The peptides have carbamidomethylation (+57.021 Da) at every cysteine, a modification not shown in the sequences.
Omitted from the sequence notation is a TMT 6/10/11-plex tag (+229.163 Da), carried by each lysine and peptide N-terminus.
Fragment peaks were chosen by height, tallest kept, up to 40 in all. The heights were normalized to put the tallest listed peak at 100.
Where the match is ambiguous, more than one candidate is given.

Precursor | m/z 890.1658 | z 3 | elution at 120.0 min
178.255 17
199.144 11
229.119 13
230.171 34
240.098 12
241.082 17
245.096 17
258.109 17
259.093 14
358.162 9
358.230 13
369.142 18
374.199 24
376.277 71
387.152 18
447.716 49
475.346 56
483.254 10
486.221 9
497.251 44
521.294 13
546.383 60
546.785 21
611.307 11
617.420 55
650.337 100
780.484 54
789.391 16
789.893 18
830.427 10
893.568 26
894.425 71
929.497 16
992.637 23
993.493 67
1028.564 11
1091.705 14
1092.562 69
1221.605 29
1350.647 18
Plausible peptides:
- QYEPM(ox)VVEEQVVVLYAAVK (confidence 99%)
Modifications: oxidation on M5
Elemental formula: C117[13C]8H200N24[15N]2O35S
Precursor mass error: +5.9 ppm
Explained intensity: 82%
Bonds covered: 16 of 18
From protein: ATP synthase subunit alpha (atpA, B8FZ36)
Location: 424-442
Fragment matches: 650.337 (b3) | 894.425 (b5) | 376.277 (y1) | 1092.562 (b7) | 993.493 (b6) | 546.383 (y3) | 475.346 (y2) | 617.420 (y4) | 780.484 (y5) | 230.171 (intact tag) | 1221.605 (b8) | 893.568 (y6) | 992.637 (y7) | 1350.647 (b9) | 369.142 (internal-EEQ-H2O) | 387.152 (internal-EEQ) | 245.096 (internal-PM(ox)) | 258.109 (internal-EQ) | 241.082 (internal-EE-H2O) | 929.497 (b6-CH4SO) | 1091.705 (y8) | 259.093 (internal-EE) | 229.119 (internal-VE) | 358.230 (b1) | 521.294 (b2) | 240.098 (internal-EQ-H2O) | 199.144 (internal-VV) | 1028.564 (b7-CH4SO) | 830.427 (b5-CH4SO) | 358.162 (internal-VEE) | 486.221 (internal-VEEQ)

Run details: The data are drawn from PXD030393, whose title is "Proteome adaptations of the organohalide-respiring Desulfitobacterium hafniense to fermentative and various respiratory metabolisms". Organism: Desulfitobacterium hafniense DCB-2. The enzyme used for digestion was trypsin. Which instrument and fragmentation? Orbitrap Fusion Lumos and HCD.